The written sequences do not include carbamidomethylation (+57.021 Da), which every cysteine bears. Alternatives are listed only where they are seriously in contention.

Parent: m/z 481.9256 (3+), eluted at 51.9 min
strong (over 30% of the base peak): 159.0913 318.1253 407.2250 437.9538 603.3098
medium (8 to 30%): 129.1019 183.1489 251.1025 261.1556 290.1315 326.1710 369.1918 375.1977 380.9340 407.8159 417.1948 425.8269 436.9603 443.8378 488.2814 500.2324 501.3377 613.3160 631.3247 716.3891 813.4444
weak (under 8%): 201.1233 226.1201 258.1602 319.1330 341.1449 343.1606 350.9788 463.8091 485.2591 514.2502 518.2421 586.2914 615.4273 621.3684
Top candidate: MWVTLPIDLNNK
Chance of being right: 0.99
Modified residues: none | Formula: C66H106N16O18S | Precursor error: -2.9 ppm | Explained intensity: 64% | Species: Homo sapiens | Order not fixed by the main ion series: M1-W2, N11-K12
Ions assigned: y1-H2O (129.10) | Imm-W (159.09) | internal VT (201.12) | y2 (261.16) | a2 (290.13) | b2 (318.13) | internal PID (326.17) | internal DLN (343.16) | y3 (375.20) | y7 2+ (407.23) | b3 (417.19) | y4 (488.28) | b4-H2O (500.23) | b4 (518.24) | y5 (603.31) | b5-H2O (613.32) | b5 (631.32) | y6 (716.39) | y7 (813.44)

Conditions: The sample derives from Homo sapiens. Method used for fragmentation: HCD.